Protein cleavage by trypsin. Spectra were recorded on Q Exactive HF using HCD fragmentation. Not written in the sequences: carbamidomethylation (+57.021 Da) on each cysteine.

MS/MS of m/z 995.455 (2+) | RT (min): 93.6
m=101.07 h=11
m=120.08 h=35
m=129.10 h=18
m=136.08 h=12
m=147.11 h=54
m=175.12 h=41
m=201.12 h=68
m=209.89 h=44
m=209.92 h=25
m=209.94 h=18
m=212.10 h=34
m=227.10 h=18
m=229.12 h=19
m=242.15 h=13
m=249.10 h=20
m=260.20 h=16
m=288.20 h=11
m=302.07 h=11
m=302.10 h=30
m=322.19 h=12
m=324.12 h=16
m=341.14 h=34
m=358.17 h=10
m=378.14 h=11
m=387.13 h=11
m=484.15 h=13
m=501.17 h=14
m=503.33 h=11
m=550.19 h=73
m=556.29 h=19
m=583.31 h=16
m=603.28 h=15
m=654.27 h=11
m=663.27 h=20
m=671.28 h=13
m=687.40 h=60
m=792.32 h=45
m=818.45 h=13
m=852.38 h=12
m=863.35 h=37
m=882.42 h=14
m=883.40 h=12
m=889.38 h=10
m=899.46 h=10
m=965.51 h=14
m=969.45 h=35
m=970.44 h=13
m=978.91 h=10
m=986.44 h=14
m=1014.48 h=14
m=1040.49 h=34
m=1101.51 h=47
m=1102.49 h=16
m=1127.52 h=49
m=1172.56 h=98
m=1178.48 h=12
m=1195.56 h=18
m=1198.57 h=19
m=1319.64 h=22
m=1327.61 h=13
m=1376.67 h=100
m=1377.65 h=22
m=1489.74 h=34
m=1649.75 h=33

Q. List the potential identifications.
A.
#1 NPECLGFASDTEIYAFR [high, 99%]

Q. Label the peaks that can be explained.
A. y1 at 175.12, y2 at 322.19, y4 at 556.29, y7 at 899.46, y8 at 1014.48, y9 at 1101.51, y10 at 1172.56, y11 at 1319.64, y12 at 1376.67, y13 at 1489.74, y14 at 1649.75, b2 at 212.10, b3 at 341.14, b4 at 501.17, b6 at 671.28, b8 at 889.38, y7-17 at 882.42, b3-17 at 324.12, b4-17 at 484.15, b6-17 at 654.27, parent-18(2+) at 986.44, int PE at 227.10, int PEC at 387.13, Imm-F at 120.08, Imm-Y at 136.08

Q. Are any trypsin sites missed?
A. Missed cleavages: none.